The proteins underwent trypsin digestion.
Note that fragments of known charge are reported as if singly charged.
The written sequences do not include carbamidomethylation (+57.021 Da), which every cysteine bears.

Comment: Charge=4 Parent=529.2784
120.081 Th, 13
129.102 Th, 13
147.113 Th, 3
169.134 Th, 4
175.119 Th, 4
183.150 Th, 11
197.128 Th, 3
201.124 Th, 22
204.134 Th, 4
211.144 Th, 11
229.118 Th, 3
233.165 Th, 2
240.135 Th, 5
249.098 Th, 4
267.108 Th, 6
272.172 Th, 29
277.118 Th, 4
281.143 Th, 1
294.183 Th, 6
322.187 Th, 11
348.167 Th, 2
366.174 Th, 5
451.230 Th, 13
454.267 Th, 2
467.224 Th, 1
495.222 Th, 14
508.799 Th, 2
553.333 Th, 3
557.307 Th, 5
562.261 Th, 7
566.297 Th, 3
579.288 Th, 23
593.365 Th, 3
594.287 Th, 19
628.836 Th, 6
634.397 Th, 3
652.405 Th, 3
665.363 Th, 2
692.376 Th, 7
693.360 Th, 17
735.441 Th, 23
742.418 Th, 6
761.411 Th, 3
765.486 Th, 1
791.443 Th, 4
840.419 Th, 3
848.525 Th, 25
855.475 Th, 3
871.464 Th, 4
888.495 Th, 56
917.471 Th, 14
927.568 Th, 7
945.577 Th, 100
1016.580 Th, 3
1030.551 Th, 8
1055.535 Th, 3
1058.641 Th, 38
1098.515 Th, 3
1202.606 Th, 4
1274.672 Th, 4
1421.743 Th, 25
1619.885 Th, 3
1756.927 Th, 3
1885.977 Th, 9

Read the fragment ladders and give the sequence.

Converting the precursor at m/z 529.2784 (4+) to neutral mass gives 2113.084 Da.

With water plus a proton (19.018) as the starting point, the y ladder from the C-terminus reads:
y1 175.119: +156.101 = R
y2 322.187: +147.068 = F
y3 451.230: +129.043 = E
y4 579.288: +128.058 = Q
y5 692.376: +113.088 = L/I
y6 791.443: +99.067 = V
y7 888.495: +97.052 = P
y8 1016.580: +128.085 = K
y10 1274.672: +258.092 = a gap consistent with E + E
y11 1421.743: +147.071 = F
y13 1619.885: +198.142 = a gap consistent with V + V
y14 1756.927: +137.042 = H
y15 1885.977: +129.050 = E
From the final y ion to the full peptide (MH+): 228.11 = a gap that fits D + L/I, or E + V (order open)

Here is the b series, read from the N-terminus and starting from a proton (1.007):
b2 229.118: +228.111 = a gap that fits D + L/I, or E + V, or M + P (order open)
b4 495.222: +266.104 = a gap that fits E + H (order open)
b5 594.287: +99.065 = V
b6 693.360: +99.073 = V
b7 840.419: +147.059 = F
b9 1098.515: +258.096 = a gap consistent with E + E

What the steps support is <228.111>EHVVF<258.096>KPVLQEFR; they leave the rest open. L is written for L/I.

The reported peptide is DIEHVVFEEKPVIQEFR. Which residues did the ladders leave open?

Gap 228.111 -> DI (228.111)
Gap 258.096 -> EE (258.085)
Total: 2113.084 Da calculated, 2113.084 Da from the precursor.

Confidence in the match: 99%
Fragment ions: {"imm. F": 120.081, "PV-CO internal": 169.134, "y1": 175.119, "PV internal": 197.128, "a2": 201.124, "b2": 229.118, "EH-H2O internal": 249.098, "EH internal": 267.108, "FE internal": 277.118, "y4-H2O^2+": 281.143, "y2": 322.187, "EHV-H2O internal": 348.167, "EHV internal": 366.174, "y3": 451.230, "EKPV internal": 454.267, "a4": 467.224, "b4": 495.222, "y8^2+": 508.799, "y4-NH3": 562.261, "a5": 566.297, "y4": 579.288, "b5": 594.287, "y10-H2O^2+": 628.836, "a6": 665.363, "y5": 692.376, "b6": 693.360, "y6": 791.443, "b7": 840.419, "y7-NH3": 871.464, "y7": 888.495, "y8": 1016.580, "b9": 1098.515, "y10": 1274.672, "y11": 1421.743, "y13": 1619.885, "y14": 1756.927, "y15": 1885.977}